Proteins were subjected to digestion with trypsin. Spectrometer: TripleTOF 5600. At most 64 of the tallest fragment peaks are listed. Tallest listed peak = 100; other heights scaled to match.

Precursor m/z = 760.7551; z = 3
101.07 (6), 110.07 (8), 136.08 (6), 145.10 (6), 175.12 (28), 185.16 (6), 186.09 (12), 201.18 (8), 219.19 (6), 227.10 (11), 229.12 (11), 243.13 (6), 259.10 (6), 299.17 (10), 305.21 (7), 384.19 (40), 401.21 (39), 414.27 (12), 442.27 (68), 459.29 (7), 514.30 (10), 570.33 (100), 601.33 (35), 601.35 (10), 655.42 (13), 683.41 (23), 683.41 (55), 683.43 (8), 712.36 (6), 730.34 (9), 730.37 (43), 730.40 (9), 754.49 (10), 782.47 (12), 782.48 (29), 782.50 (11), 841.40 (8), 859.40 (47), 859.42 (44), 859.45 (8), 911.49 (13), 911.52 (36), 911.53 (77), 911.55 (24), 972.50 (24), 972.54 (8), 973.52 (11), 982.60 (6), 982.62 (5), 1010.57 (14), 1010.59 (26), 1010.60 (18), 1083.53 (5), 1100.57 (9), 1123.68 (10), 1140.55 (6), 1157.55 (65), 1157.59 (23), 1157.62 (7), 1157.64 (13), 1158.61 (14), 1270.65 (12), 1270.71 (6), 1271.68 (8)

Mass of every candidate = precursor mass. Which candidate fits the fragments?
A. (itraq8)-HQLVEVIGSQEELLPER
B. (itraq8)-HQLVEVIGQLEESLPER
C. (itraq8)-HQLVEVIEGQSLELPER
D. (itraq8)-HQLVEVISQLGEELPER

Option B: (itraq8)-HQLVEVIGQLEESLPER.

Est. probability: 0.99
Assigned peaks: Imm-Q at 101.07, Imm-H at 110.07, y1 at 175.12, internal GQ at 186.09, internal PE at 227.10, internal VE at 229.12, internal LE at 243.13, internal IGQ at 299.17, y3-17 at 384.19, y3 at 401.21, a1 at 414.27, b1 at 442.27, y4 at 514.30, b2 at 570.33, y5 at 601.33, a3 at 655.42, b3 at 683.41, y6-18 at 712.36, y6 at 730.37, a4 at 754.49, b4 at 782.48, y7-18 at 841.40, y7 at 859.42, y16-17^2 at 911.49, b5 at 911.53, y8 at 972.50, a6 at 982.60, b6 at 1010.59, y9-17 at 1083.53, y9 at 1100.57, b7 at 1123.68, y10-17 at 1140.55, y10 at 1157.59, y11 at 1270.65